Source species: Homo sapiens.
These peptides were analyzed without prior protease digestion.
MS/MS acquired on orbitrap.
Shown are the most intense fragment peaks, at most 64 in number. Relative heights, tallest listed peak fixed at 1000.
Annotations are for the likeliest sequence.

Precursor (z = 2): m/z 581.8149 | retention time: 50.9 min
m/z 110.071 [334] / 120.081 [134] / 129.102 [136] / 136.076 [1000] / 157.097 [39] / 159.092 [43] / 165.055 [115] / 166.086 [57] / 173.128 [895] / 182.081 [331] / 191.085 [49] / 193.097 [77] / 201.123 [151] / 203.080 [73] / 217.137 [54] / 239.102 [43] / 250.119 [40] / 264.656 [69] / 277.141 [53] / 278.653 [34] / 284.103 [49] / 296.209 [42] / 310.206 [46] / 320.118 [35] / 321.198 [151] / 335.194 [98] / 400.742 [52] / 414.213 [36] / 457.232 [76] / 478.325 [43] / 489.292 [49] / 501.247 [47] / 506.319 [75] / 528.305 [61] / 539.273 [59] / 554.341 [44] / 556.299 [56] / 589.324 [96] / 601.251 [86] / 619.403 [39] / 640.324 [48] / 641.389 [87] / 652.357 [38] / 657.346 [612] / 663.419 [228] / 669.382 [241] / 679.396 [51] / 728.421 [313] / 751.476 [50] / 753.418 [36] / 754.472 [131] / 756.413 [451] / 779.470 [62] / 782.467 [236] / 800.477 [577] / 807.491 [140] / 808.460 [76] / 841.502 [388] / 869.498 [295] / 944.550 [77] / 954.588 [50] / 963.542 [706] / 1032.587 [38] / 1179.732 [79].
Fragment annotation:
- y1, 166.086
- y5, 679.396
- y6, 807.491
- y7, 944.550
- b6, 753.418
- a2, 191.085
- immonium H, 110.071
- immonium F, 120.081
Assignment: MSHKRIMLF, probability 90%
Chemical formula: C52H87N15O11S2; Calculated mass: 1161.6151 Da; Bonds covered: 5 of 8; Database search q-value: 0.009; Observed mass: 1161.615 Da; Order not fixed by the main ion series: M1-S2, R5-I6, M7-L8